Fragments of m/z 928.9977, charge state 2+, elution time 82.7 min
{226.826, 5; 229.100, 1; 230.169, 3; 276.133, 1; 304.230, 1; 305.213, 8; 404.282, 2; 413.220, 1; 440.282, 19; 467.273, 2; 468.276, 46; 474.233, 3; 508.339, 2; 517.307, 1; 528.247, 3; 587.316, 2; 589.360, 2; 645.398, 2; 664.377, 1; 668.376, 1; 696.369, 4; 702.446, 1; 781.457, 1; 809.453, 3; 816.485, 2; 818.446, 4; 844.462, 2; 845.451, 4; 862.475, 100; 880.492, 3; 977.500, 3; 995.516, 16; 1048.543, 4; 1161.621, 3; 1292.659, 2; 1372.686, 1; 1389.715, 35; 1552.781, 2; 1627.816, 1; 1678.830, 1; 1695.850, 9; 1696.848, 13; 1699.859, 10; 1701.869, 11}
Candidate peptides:
1. (tmtpro)-YPMLADPTFQLTR	99%
Formula: C79[13C]7H134N18[15N]2O23S; Calculated monoisotopic mass: 1855.9827 Da; Precursor error: -1.0 ppm; Cleavages seen: 8 of 12; From protein: Alkyl hydroperoxide reductase C (ahpC, Q6MK92); Precursor neutral mass: 1855.981 Da
Identified fragments: 517.307 -> y4, 664.377 -> y5, 862.475 -> y7, 977.500 -> y8, 1048.543 -> y9, 1161.621 -> y10, 1292.659 -> y11, 1389.715 -> y12, 468.276 -> b1, 696.369 -> b3, 809.453 -> b4, 880.492 -> b5, 995.516 -> b6, 844.462 -> y7-H2O, 845.451 -> y7-NH3, 1372.686 -> y12-NH3, 440.282 -> a1, 668.376 -> a3, 781.457 -> a4, 229.100 -> int. PM, 276.133 -> int. FQ, 413.220 -> int. PMLA, 474.233 -> int. PTFQ, 528.247 -> int. PMLAD, 587.316 -> int. PTFQL, 305.213 -> intact tag

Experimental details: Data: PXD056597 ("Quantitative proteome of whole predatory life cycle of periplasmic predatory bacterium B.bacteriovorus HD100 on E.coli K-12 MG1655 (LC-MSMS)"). The sample comes from Bdellovibrio bacteriovorus HD100. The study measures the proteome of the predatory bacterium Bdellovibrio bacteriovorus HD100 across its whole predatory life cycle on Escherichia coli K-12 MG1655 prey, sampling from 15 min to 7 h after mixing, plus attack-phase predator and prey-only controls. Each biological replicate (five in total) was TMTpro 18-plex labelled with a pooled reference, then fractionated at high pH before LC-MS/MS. Conditions of this sample: strain: HD100 and K-12 MG1655; material: cell pellet; genotype: wild type; medium: Ca/HEPES buffer. The proteins were cleaved with trypsin. Mass spectrometer: Orbitrap Fusion Lumos.